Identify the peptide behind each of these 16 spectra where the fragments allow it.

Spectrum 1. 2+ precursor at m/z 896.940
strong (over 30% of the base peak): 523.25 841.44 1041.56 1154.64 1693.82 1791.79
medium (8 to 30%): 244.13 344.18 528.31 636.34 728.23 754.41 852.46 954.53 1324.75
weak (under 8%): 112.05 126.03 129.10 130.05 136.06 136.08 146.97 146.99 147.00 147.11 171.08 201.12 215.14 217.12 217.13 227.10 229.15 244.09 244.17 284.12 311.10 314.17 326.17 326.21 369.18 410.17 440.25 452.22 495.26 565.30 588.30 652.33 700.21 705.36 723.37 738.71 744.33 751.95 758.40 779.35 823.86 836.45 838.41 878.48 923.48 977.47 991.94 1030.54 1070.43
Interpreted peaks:
1041.56: y10
841.44: y8
1154.64: y11
754.41: y7
528.31: y5
954.53: y9
1324.75: y13
229.15: y2-NH3
129.10: y1-H2O
147.11: y1
284.12: internal EPG
Rank 1: ATS(+79.97)EGLISLSPEPGQVK
Assignment confidence: 55%
Other contenders: AT(+79.97)SEGLISLSPEPGQVK, probability 40%
Protein match: Uncharacterized protein (A0A913XXK3)
Location: 41-57

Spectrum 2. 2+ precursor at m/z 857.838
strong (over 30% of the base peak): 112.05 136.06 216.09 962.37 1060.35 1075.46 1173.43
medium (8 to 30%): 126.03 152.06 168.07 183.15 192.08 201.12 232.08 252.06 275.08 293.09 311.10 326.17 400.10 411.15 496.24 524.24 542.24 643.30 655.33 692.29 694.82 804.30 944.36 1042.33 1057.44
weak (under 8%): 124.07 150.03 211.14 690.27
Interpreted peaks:
962.37: y10-H3PO4
1060.35: y10
1173.43: y11
1075.46: y11-H3PO4
643.30: y13-H3PO4^2
183.15: internal PI-CO
524.24: b5-H2O
692.29: y13^2
655.33: b6
542.24: b5
411.15: b4-H2O
804.30: y8-H3PO4
1042.33: y10-H2O
326.17: internal DPI
211.14: internal PI
Rank 1: ESDPILGTDGS(+79.97)GDDEK
Assignment confidence: 85%
Other contenders: ESDPILGT(+79.97)DGSGDDEK, probability 5%
Share of listed intensity explained: 46%
Cleavages seen: 3 of 15

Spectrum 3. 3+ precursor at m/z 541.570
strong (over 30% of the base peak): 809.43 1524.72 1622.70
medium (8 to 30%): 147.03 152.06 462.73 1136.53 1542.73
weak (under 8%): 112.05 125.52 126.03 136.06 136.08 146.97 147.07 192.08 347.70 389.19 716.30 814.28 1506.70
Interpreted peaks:
1622.70: parent
809.43: y6
1136.53: y9
462.73: y7^2
389.19: b3-H3PO4
716.30: b6-H3PO4
347.70: y5^2
814.28: b6
136.08: imm Y
Rank 1: RYS(+79.97)PDDDRISYR
Assignment confidence: 90%
Other contenders: none in contention
Share of listed intensity explained: 53%
Cleavages seen: 4 of 11
Protein match: Small acidic protein-like domain-containing protein (A0A913XSS1)
Location: 354-365

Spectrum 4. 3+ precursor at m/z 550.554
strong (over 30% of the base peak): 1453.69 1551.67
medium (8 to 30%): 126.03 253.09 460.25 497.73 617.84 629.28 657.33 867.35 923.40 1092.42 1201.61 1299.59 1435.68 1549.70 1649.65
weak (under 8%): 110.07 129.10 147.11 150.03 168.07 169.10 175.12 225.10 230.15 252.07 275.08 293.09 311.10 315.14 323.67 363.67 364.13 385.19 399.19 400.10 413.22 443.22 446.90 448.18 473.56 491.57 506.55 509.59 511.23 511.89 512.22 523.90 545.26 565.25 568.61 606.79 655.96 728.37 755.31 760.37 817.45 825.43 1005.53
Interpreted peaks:
460.25: y4
1649.65: parent
657.33: y7-H3PO4
1299.59: y13-H3PO4
253.09: b2
629.28: b6-H3PO4
923.40: y9
1092.42: b11-H3PO4
315.14: b6-H3PO4^2
755.31: y7
448.18: b8^2
399.19: b8-H3PO4^2
413.22: y9-H3PO4^2
364.13: b6^2
728.37: y8-H3PO4
225.10: a2
175.12: y1
363.67: b7-H3PO4^2
110.07: imm H
Rank 1: DHGIHS(+79.97)PAGAS(+79.97)PSTR
Assignment confidence: 99%
Other contenders: none in contention
Share of listed intensity explained: 31%
Cleavages seen: 5 of 14
Protein match: non-specific serine/threonine protein kinase (A0A913XPW8)
Location: 2710-2724

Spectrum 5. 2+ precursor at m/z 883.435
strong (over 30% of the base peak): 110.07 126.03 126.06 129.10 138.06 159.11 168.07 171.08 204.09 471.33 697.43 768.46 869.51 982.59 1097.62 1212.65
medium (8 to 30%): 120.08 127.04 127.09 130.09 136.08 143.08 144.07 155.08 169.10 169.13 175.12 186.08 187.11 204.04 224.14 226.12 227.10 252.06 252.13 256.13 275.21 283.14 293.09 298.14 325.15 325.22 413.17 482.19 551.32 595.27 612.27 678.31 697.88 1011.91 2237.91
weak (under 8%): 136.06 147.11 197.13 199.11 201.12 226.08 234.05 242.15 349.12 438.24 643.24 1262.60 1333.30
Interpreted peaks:
697.43: y6
869.51: y8
471.33: y4
129.10: y1-H2O
768.46: y7
1212.65: y11
982.59: y9
159.11: a2
1097.62: y10
325.22: internal PVK
187.11: b2
275.21: y2
227.10: internal PE
169.13: internal PV-CO
130.09: y1-NH3
551.32: internal PEPVK
298.14: internal APE
256.13: b3-H2O
697.88: y13-H3PO4^2
169.10: b2-H2O
199.11: internal PE-CO
147.11: y1
197.13: internal PV
Rank 1: VSSS(+79.97)LDDLTAPEPVKK
Assignment confidence: 55%
Other contenders: VSS(+79.97)SLDDLTAPEPVKK, probability 45%
Protein match: Rho guanine nucleotide exchange factor 28-like (A0A913X4M6)
Location: 461-476

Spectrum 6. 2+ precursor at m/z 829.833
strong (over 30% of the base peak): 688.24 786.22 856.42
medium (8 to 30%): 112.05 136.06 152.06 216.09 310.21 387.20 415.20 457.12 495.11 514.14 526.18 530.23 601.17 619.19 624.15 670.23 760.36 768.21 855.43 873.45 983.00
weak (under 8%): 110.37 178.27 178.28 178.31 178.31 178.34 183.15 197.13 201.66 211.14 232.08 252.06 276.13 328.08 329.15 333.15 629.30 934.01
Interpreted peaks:
786.22: y7
688.24: y7-H3PO4
856.42: b8-NH3
873.45: b8
855.43: b8-H2O
530.23: b5-NH3
768.21: y7-H2O
415.20: b4-NH3
760.36: b7
211.14: internal IP
329.15: internal DVN
333.15: b3
629.30: b6-NH3
276.13: b2
Rank 1: QFGVDVNIPSDDEGS(+79.97)
Assignment confidence: 70%
Other contenders: QFGVDVNIPS(+79.97)DDEGS, probability 20%

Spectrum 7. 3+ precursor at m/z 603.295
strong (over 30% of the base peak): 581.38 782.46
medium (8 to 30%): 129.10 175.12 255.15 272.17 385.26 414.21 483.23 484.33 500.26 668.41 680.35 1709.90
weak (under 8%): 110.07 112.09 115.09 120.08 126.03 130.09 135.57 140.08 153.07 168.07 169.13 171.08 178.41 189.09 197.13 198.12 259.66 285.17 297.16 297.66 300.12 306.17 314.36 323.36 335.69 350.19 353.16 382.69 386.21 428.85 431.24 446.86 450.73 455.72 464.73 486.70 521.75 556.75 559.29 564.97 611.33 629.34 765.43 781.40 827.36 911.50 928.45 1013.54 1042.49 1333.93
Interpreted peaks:
581.38: y5
782.46: y7
668.41: y6
272.17: y2
175.12: y1
484.33: y4
385.26: y3
255.15: y2-NH3
483.23: b4-H3PO4
414.21: b3
911.50: y8
611.33: b5-H3PO4
464.73: b8-H3PO4^2
171.08: internal ST-H2O
386.21: a3
521.75: b9-H3PO4^2
285.17: b2
928.45: b8-H3PO4
1042.49: b9-H3PO4
306.17: b5-H3PO4^2
169.13: internal PV-CO
189.09: internal ST
197.13: internal PV
765.43: y7-NH3
112.09: imm R-NH3
Rank 1: RQES(+79.97)KSTENSPVLPR
Assignment confidence: 85%
Other contenders: RQESKS(+79.97)TENSPVLPR, probability 10%
Share of listed intensity explained: 68%
Cleavages seen: 10 of 14
Protein match: Ral guanine nucleotide dissociation stimulator-like 1 (A0A913XMK7)
Location: 540-554

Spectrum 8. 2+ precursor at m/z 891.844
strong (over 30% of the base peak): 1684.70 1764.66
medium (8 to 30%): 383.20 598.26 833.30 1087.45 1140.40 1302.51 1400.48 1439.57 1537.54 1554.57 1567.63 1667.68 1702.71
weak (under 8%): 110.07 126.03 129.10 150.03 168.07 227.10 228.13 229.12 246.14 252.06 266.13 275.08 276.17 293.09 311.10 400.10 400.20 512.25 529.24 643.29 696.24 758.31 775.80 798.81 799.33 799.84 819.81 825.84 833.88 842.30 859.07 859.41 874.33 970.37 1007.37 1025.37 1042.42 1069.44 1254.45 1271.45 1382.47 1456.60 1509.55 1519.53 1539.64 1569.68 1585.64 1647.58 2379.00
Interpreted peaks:
1537.54: b13
598.26: b6-H3PO4
1567.63: b14-H3PO4
1087.45: y9
833.30: b14^2
1400.48: b12
1439.57: b13-H3PO4
383.20: y3
1140.40: b10
1302.51: b12-H3PO4
643.29: y5
110.07: imm H
1509.55: a13
1569.68: y14-H3PO4
696.24: b6
1042.42: b10-H3PO4
246.14: y2
758.31: y6
228.13: y2-H2O
1271.45: b11
266.13: internal HQ
1647.58: b14-H2O
229.12: y2-NH3
1519.53: b13-H2O
1069.44: y9-H2O
1025.37: b9
529.24: b5
512.25: y4
400.20: b4
1382.47: b12-H2O
1007.37: b9-H2O
798.81: y13^2
1254.45: y10
Rank 1: DAGRES(+79.97)PTMDMEHQV
Assignment confidence: 99%
Other contenders: none in contention
Share of listed intensity explained: 48%
Cleavages seen: 10 of 14
Protein match: ADAM10 endopeptidase (A0A913XV00)
Location: 698-712

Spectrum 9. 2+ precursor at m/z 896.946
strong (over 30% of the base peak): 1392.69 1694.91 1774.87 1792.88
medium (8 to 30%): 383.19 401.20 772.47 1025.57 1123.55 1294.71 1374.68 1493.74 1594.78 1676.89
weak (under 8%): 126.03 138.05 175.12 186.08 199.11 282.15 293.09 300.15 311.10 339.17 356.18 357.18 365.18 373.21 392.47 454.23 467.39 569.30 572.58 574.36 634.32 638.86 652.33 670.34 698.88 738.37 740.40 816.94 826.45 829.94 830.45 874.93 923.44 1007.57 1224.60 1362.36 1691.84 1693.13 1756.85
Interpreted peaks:
1792.88: parent
1392.69: y13
1123.55: y10
1294.71: y13-H3PO4
383.19: b4-H2O
1374.68: y13-H2O
401.20: b4
772.47: y7
1493.74: y14
1594.78: y15
1025.57: y10-H3PO4
923.44: b10-H3PO4
670.34: b7
1224.60: y11
1691.84: y16
652.33: b7-H2O
738.37: y14-H2O^2
175.12: y1
199.11: b2
357.18: internal ATPS
373.21: a4
282.15: b3-H2O
569.30: b6
574.36: y5
300.15: b3
454.23: internal PATPS
Rank 1: TPTTPATPSS(+79.97)PTGTLKR
Assignment confidence: 80%
Other contenders: TPTTPATPS(+79.97)SPTGTLKR, probability 20%
Protein match: Calponin-homology (CH) domain-containing protein (A0A913WQX3)
Location: 7-23

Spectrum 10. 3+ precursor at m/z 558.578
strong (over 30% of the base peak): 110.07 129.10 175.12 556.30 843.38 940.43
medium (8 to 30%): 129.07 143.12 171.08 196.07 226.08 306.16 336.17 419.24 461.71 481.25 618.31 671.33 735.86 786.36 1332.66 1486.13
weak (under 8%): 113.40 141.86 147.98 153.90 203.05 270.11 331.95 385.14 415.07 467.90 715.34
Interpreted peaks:
556.30: y4
110.07: imm H
843.38: y7
940.43: y8
175.12: y1
1332.66: y11
306.16: y2
671.33: y5
336.17: y5^2
419.24: y3
461.71: y8-H2O^2
786.36: y6
385.14: internal PGDD
270.11: internal PGD
Rank 1: S(+79.97)SSVRHPGDDHIMR
Assignment confidence: 40%
Other contenders: SSS(+79.97)VRHPGDDHIMR, probability 30%; SS(+79.97)SVRHPGDDHIMR, probability 30%
Protein match: non-specific serine/threonine protein kinase (A0A913WT59)
Location: 1776-1789

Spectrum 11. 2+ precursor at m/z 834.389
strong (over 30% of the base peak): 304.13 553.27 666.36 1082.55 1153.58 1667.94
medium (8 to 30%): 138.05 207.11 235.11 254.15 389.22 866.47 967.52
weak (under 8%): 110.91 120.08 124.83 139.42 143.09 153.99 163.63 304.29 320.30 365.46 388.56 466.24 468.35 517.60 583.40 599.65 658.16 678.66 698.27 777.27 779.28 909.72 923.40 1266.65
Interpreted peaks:
1082.55: y10
1153.58: y11
304.13: b3-H3PO4
553.27: y5
666.36: y6
967.52: y9
207.11: a2
866.47: y8
235.11: b2
120.08: imm F
466.24: y4
Rank 1: SFS(+79.97)LADTSLLSGFSR
Assignment confidence: 85%
Other contenders: S(+79.97)FSLADTSLLSGFSR, probability 10%
Share of listed intensity explained: 58%
Cleavages seen: 8 of 14
Protein match: Oxysterol-binding protein (A0A913Y3H2)
Location: 21-35

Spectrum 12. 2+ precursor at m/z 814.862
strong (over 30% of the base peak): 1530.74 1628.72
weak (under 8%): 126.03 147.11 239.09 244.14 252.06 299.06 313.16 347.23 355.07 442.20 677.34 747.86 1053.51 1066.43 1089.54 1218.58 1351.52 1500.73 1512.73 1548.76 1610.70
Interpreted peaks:
1628.72: parent
1089.54: y10
442.20: b4-H3PO4
347.23: y3
1218.58: y11
147.11: y1
1351.52: b12-H2O
244.14: b2
313.16: b3-H3PO4
1066.43: b9
677.34: y6
Rank 1: RSS(+79.97)EPSEVNSESIK
Assignment confidence: 85%
Other contenders: something unlisted, probability 15%
Share of listed intensity explained: 54%
Cleavages seen: 7 of 13
Protein match: Uncharacterized protein (A0A913XV79)
Location: 734-747

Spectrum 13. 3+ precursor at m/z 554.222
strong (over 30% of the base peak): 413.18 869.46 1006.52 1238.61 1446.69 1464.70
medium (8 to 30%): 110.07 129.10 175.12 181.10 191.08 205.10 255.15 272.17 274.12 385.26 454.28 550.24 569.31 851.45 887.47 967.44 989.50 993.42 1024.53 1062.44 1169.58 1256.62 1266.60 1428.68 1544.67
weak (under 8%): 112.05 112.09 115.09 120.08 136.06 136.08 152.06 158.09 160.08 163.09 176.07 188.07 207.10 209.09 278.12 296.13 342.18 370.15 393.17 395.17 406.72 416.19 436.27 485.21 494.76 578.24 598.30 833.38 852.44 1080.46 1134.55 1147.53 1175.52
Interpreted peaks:
1006.52: y9-H3PO4
869.46: y8-H3PO4
110.07: imm H
272.17: y2
454.28: y4-H3PO4
175.12: y1
1169.58: y10-H3PO4
255.15: y2-NH3
967.44: y8
385.26: y3
569.31: y5-H3PO4
209.09: b2-H2O
406.72: y7-H3PO4^2
136.08: imm Y
416.19: internal GSRD
112.09: imm R-NH3
158.09: y1-NH3
296.13: b3-H3PO4
Rank 1: EPS(+79.97)YHGSRDS(+79.97)LPR
Assignment confidence: 95%
Other contenders: none in contention
Share of listed intensity explained: 40%
Cleavages seen: 4 of 12
Protein match: G-protein coupled receptors family 1 profile domain-containing protein (A0A913X7H3)
Location: 471-483

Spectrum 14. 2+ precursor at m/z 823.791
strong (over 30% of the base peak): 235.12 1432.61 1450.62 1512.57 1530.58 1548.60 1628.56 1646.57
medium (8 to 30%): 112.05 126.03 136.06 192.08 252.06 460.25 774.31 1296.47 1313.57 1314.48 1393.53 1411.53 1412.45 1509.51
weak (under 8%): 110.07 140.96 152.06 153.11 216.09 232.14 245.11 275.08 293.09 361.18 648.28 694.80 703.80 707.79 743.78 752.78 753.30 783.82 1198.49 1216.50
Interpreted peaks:
235.12: b2
1646.57: parent
1411.53: y13-H3PO4
1314.48: y12-H3PO4
1412.45: y12
1509.51: y13
460.25: y4
232.14: y2
361.18: y3
110.07: imm H
Rank 1: HPGSES(+79.97)ETS(+79.97)DVEGR
Assignment confidence: 25%
Other contenders: HPGS(+79.97)ES(+79.97)ETSDVEGR, probability 25%; HPGS(+79.97)ESETS(+79.97)DVEGR, probability 15%; HPGSES(+79.97)ET(+79.97)SDVEGR, probability 10%; something unlisted, probability 25%

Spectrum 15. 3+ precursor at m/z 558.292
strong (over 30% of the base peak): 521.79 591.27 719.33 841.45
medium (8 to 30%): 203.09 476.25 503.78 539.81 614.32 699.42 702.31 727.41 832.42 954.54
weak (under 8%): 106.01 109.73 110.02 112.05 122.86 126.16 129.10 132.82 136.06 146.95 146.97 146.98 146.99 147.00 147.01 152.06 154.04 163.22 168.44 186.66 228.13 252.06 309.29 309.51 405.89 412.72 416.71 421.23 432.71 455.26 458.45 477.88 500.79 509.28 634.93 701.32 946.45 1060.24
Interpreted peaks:
841.45: b7
591.27: y5
719.33: y6
614.32: b5
954.54: b8
727.41: b6
699.42: a6
702.31: y6-NH3
476.25: y4
832.42: y7
421.23: b7^2
455.26: internal NINL
946.45: y8
412.72: b7-NH3^2
228.13: internal NI
701.32: y6-H2O
416.71: y7^2
129.10: y1-H2O
Rank 1: LERTNINLQDTNNK
Assignment confidence: 90%
Other contenders: none in contention
Share of listed intensity explained: 54%
Cleavages seen: 6 of 13
Protein match: Uncharacterized protein (A0A913WWE5)
Location: 1665-1678

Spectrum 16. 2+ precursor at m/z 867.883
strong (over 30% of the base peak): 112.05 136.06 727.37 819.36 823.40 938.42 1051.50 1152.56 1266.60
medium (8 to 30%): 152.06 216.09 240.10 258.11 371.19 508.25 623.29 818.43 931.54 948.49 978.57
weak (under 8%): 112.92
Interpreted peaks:
938.42: y8
1266.60: y11
1152.56: y10
823.40: y7
1051.50: y9
258.11: b3-H3PO4
371.19: b4-H3PO4
508.25: y4
Rank 1: TS(+79.97)SINTIDSLDDFAR
Assignment confidence: 50%
Other contenders: TSS(+79.97)INTIDSLDDFAR, probability 30%; T(+79.97)SSINTIDSLDDFAR, probability 20%
Protein match: Uncharacterized protein (A0A913YE76)
Location: 105-119

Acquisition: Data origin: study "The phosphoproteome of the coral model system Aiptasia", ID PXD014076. The sample was sourced from Exaiptasia diaphana. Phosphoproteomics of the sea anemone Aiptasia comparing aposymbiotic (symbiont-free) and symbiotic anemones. Proteins were cut into peptides with trypsin. Fragment m/z values are singly charged equivalents where a charge could be assigned, and as recorded otherwise.